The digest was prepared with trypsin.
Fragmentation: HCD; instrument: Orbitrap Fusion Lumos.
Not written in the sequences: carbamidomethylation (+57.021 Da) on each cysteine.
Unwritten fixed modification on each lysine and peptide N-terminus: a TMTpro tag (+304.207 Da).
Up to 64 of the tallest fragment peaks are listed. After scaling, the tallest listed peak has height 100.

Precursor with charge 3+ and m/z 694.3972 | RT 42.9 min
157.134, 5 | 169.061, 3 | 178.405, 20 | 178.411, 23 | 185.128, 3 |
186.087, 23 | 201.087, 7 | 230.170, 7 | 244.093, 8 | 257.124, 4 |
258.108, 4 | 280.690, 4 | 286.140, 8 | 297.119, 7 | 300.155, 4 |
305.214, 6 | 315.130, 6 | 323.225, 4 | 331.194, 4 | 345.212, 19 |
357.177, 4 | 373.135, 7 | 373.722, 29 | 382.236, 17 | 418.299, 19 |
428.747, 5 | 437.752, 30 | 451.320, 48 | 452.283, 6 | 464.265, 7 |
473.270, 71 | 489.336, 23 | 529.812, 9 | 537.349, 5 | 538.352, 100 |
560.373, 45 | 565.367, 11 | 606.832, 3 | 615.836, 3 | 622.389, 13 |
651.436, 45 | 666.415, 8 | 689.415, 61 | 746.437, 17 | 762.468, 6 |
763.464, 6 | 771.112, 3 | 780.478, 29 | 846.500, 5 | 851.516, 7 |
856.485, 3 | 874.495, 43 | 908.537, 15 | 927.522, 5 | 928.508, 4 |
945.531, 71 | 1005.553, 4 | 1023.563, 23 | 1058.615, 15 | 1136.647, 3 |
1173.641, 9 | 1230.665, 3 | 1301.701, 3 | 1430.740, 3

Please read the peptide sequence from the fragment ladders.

Neutral precursor mass: 2080.170 Da, from m/z 694.3972 at charge 3+.

Starting from water plus a proton (19.018), the y series reads from the C-terminus:
y1 451.320: +432.302 = K(+304.21)
y2 538.352: +87.032 = S
y3 651.436: +113.084 = L/I
y4 780.478: +129.042 = E
y5 851.516: +71.038 = A
y6 908.537: +57.021 = G
y7 1023.563: +115.026 = D
y8 1136.647: +113.084 = L/I
Subtract the last y ion from the whole peptide (MH+): 944.53 = a gap of unknown composition

b ladder as read from the N-terminus, with a proton (1.007) as the base:
b1 418.299: +417.292 = L/I with the terminal +304.21
b2 489.336: +71.037 = A
b3 560.373: +71.037 = A
b4 689.415: +129.042 = E
b5 746.437: +57.022 = G
b6 874.495: +128.058 = Q
b7 945.531: +71.036 = A
b8 1058.615: +113.084 = L/I
b9 1173.641: +115.026 = D
b10 1230.665: +57.024 = G
b11 1301.701: +71.036 = A
b12 1430.740: +129.039 = E
What is left from the last b ion to MH+ less water: 632.43 = a gap of unknown composition

Match = LAAEGQAIDGAELSK, mass (calc.) = 2080.166 Da. These steps cannot tell L from I.

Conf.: near certain
Fragment matches:
ion	m/z
internal AI-CO	157.134
internal AI	185.128
internal GQ	186.087
internal AE	201.087
internal DGA	244.093
internal GQA	257.124
internal AEG	258.108
internal IDG	286.140
internal EGQ-H2O	297.119
internal AID	300.155
cleaved tag	305.214
internal EGQ	315.130
internal AIDG	357.177
internal DGAE	373.135
b1	418.299
y1	451.320
b2	489.336
y2	538.352
b3	560.373
y3	651.436
b4	689.415
b5	746.437
y4-H2O	762.468
y4	780.478
a6	846.500
y5	851.516
b6-H2O	856.485
b6	874.495
y6	908.537
b7-H2O	927.522
b7-NH3	928.508
b7	945.531
y7-H2O	1005.553
y7	1023.563
b8	1058.615
y8	1136.647
b9	1173.641
b10	1230.665
b11	1301.701
b12	1430.740